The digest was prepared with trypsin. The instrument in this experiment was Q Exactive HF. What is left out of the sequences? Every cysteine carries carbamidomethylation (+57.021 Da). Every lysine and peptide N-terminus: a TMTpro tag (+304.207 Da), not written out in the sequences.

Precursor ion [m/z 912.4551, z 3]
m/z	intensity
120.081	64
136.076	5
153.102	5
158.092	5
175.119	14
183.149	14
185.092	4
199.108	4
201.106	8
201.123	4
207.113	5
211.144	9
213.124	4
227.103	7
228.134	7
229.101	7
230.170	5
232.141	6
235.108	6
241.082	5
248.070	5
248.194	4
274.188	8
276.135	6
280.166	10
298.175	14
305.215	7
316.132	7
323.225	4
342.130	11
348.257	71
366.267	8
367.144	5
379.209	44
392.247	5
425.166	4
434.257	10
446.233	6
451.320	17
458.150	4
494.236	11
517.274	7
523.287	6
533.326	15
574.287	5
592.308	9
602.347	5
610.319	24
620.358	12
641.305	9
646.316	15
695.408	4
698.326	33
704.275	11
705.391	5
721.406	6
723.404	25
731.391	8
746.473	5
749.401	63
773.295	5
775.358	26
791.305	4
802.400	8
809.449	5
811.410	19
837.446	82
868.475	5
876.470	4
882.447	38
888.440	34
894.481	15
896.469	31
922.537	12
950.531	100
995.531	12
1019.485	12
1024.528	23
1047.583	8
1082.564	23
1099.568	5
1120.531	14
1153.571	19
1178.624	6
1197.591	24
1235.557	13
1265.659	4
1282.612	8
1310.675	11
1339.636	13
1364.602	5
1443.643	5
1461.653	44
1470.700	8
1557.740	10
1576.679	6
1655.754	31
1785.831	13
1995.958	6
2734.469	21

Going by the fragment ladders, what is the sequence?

Neutral precursor mass: 2734.343 Da, from m/z 912.4551 at charge 3+.

y series, C-terminal residue first, counted from water plus a proton (19.018):
y1 175.119: +156.101 = R
y2 232.141: +57.022 = G
y3 379.209: +147.068 = F
y4 494.236: +115.027 = possibly D
y5 641.305: +147.069 = F
y6 698.326: +57.021 = G
y7 811.410: +113.084 = L/I
y8 882.447: +71.037 = A
y9 995.531: +113.084 = L/I
y10 1082.564: +87.033 = S
y11 1197.591: +115.027 = D
y12 1310.675: +113.084 = L/I
y13 1470.700: +160.025 = C(+57.02)
y14 1557.740: +87.040 = S
y16 1785.831: +228.091 = tentatively M + P, or N + N, order unknown
From the last y ion to the intact peptide (MH+): 949.52 = an unresolved gap

b ladder from the N-terminus, baseline proton = 1.007:
b1 392.247: +391.240 = S with the terminal +304.21
b2 523.287: +131.040 = M
b3 610.319: +87.032 = S
b4 723.404: +113.085 = L/I
b5 837.446: +114.042 = N
b6 950.531: +113.085 = L/I
b7 1047.583: +97.052 = P
b8 1178.624: +131.041 = M
b9 1265.659: +87.035 = S

Reading, N- to C-terminus: SMSLNLPMSCLDSLALGF[115.027 Da]FGR (unresolved stretches are given as masses). L is written for L/I.

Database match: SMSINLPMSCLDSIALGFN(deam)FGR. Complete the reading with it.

Gap 115.027 -> N(deam) (115.027)
Peptide mass: 2734.345 Da (calculated).

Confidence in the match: secure, 99%
Annotated peaks: b6 = 950.531, b5 = 837.446, imm F = 120.081, y3 = 379.209, y8 = 882.447, y6 = 698.326, b4 = 723.404, y11 = 1197.591, b3 = 610.319, y10 = 1082.564, y7 = 811.410, internal-LP-CO = 183.149, y1 = 175.119, y16 = 1785.831, y9 = 995.531, a6 = 922.537, y12 = 1310.675, y4 = 494.236, internal-PMSCLD = 704.275, y14 = 1557.740, internal-LP = 211.144, y5 = 641.305, b3-H2O = 592.308, y13 = 1470.700, b7 = 1047.583, internal-PM-CO = 201.106, internal-PMS = 316.132, internal-IN = 228.134, cleaved tag = 305.215, internal-PM = 229.101, b2 = 523.287, y2 = 232.141, b8 = 1178.624, a5 = 809.449, b1 = 392.247, b4-H2O = 705.391, internal-SC = 248.070, y1-NH3 = 158.092, a4 = 695.408, b9 = 1265.659, internal-SI = 201.123